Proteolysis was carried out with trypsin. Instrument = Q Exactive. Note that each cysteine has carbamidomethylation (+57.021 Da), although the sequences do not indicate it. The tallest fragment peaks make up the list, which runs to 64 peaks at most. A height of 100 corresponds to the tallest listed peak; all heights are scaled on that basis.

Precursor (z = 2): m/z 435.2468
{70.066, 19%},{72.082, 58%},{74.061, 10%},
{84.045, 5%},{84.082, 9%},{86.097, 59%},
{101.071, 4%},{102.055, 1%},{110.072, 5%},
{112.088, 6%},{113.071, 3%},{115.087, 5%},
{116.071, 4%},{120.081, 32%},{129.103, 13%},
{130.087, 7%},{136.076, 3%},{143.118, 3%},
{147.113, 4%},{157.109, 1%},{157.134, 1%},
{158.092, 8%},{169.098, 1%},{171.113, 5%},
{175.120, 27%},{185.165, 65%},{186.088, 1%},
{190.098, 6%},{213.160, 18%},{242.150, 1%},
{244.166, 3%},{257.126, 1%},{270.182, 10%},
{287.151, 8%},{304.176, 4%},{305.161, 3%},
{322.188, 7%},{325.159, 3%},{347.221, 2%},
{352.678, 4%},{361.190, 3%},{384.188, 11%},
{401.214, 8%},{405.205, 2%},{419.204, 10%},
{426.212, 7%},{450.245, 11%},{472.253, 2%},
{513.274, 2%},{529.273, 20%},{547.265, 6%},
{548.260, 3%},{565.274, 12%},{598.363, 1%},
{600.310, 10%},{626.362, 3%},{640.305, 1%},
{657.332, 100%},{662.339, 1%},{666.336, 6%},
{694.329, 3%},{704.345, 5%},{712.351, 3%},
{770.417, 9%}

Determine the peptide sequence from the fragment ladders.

The precursor at m/z 435.2468 with charge 2+ has a neutral mass of 868.479 Da.

y series read C-terminus first; origin at water plus a proton (19.018):
y1 175.120: +156.102 = R
y3 401.214: +226.094 = possibly E + P
y4 472.253: +71.039 = A
y5 529.273: +57.020 = G
y6 600.310: +71.037 = A
y7 657.332: +57.022 = G
y8 770.417: +113.085 = L/I
How far from the last y ion to MH+? 99.07 = V

The b ladder begins at 1.007 (a proton) and is read from the N-terminus:
b2 213.160: +212.153 = possibly L/I + V
b3 270.182: +57.022 = G

Sequence with mass gaps: VLGAGA[226.094 Da]R. I and L are not distinguished.

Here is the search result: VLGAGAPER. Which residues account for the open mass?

Gap 226.094 -> PE (226.095)
Whole peptide: calculated 868.477 Da, measured 868.479.

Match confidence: 99%
Peak labels: 70.066 = imm. P | 72.082 = imm. V | 84.045 = imm. E-H2O | 86.097 = imm. L/I | 102.055 = imm. E | 112.088 = imm. R-NH3 | 143.118 = int(LG-CO) | 157.109 = y(1)-H2O | 158.092 = y(1)-NH3 | 169.098 = int(AP) | 171.113 = int(LG) | 175.120 = y(1) | 185.165 = a(2) | 186.088 = int(GAG) | 213.160 = b(2) | 242.150 = int(LGA) | 257.126 = int(GAGA) | 270.182 = b(3) | 384.188 = y(3)-NH3 | 401.214 = y(3) | 472.253 = y(4) | 529.273 = y(5) | 600.310 = y(6) | 640.305 = y(7)-NH3 | 657.332 = y(7) | 770.417 = y(8)